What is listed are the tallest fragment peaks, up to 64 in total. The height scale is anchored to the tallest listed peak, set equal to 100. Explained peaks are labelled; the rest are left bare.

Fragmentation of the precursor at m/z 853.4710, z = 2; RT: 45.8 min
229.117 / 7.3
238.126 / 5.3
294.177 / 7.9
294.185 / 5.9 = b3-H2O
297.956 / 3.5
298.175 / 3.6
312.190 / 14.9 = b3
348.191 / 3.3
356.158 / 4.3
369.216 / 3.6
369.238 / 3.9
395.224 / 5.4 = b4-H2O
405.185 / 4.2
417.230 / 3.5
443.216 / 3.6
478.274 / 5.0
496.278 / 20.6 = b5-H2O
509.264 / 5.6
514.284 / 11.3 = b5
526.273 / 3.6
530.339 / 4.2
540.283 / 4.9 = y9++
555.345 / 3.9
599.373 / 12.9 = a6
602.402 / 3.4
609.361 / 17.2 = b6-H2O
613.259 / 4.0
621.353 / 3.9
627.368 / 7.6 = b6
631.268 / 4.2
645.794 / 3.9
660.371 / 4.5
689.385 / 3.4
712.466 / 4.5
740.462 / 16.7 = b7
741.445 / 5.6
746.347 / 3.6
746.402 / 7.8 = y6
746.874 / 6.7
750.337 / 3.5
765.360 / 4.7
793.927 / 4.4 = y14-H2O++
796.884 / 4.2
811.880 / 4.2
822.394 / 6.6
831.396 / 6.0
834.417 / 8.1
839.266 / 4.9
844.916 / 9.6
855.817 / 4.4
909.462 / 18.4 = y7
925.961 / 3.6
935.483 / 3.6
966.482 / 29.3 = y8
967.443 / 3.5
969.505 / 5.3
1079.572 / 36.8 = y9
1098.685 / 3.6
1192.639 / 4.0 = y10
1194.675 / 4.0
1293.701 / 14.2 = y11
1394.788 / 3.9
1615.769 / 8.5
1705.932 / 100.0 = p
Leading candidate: TPLTTIIGYSELLER, very strong, 99%
Share of listed intensity explained: 61%; Taxon: Caulobacter vibrioides; Precursor neutral mass: 1704.927 Da; Order taken from the database: T1-L3, S10-R15

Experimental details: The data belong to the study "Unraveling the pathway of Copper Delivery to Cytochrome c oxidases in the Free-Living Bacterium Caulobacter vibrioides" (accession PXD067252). Source species: Caulobacter vibrioides NA1000. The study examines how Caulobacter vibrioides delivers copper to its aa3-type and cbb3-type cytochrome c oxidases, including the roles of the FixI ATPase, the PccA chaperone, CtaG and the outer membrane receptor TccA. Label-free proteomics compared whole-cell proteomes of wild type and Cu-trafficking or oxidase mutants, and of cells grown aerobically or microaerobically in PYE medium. Digestion enzyme: trypsin. These spectra were measured on timsTOF Pro.